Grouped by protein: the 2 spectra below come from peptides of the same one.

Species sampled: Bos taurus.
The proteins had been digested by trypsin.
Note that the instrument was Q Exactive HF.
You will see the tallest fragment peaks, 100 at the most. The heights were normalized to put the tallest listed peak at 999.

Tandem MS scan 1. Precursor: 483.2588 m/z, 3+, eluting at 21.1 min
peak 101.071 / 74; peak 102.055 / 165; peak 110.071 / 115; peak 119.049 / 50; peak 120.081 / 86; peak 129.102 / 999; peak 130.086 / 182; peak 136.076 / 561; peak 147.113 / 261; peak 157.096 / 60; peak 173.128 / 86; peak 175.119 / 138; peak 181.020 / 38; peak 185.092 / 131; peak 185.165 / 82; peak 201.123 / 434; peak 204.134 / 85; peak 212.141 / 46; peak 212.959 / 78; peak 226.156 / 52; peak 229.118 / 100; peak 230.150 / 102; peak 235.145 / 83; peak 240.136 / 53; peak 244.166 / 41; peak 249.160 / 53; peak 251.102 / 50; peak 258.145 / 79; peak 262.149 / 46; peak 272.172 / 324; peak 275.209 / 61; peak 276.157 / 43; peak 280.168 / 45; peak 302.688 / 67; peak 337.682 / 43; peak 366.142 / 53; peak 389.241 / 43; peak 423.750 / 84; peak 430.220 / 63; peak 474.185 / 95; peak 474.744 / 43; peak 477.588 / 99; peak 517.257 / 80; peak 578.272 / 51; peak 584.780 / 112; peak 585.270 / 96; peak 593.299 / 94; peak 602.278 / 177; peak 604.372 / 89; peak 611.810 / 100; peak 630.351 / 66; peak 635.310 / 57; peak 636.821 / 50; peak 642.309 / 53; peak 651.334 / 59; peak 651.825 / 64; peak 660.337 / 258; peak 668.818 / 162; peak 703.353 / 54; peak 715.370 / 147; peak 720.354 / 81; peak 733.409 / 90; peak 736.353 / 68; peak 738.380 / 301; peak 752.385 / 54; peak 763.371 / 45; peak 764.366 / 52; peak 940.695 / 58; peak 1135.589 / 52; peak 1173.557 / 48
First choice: KPSSSDLESKLEK
Estimated confidence: 99%
Ions assigned: 147.113 is y1+ +K, 276.157 is y2+ +E, 389.241 is y3+ +L, 604.372 is y5+ +SK, 302.688 is y5++, 733.409 is y6+ +E, 423.750 is y7++ +L, 1135.589 is y10+ +SSD, 611.810 is y11++ +S, 660.337 is y12++ +P, 226.156 is b2+ +KP, 157.096 is b3++ +S, 602.278 is b6+ +SSD, 715.370 is b7+ +L, 651.334 is b12++, 129.102 is y1-H2O+, 130.086 is y1-NH3+, 258.145 is y2-H2O+, 651.825 is y12-NH3++, 477.588 is precursor-NH3+++, 474.185 is internal PSSSD, 102.055 is immonium E

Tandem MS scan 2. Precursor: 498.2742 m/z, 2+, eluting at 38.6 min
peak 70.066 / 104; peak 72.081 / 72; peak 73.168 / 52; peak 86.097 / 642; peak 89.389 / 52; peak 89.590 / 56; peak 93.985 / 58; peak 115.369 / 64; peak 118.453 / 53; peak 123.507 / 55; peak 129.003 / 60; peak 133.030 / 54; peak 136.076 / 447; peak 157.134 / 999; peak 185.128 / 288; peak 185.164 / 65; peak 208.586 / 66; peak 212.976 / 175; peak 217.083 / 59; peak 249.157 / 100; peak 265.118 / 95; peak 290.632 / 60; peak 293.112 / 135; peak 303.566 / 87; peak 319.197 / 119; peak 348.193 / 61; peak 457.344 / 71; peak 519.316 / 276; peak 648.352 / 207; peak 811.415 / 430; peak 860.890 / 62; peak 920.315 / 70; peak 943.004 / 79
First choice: ALYESLTAK
Estimated confidence: 98%
Ions assigned: 319.197 is y3+ +TAK, 519.316 is y5+ +SL, 648.352 is y6+ +E, 811.415 is y7+ +Y, 185.128 is b2+ +AL, 348.193 is b3+ +Y, 157.134 is a2+, 217.083 is internal ES, 265.118 is internal YE-CO, 293.112 is internal YE, 86.097 is immonium L/I, 136.076 is immonium Y

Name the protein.
Leucine-rich PPR motif-containing protein, mitochondrial (LRPPRC, A0AAA9SR44).

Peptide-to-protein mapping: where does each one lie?
KPSSSDLESKLEK (669-681), ALYESLTAK (1349-1357).

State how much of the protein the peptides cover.
The coverage comes to 22 of 1404 residues, or 2%.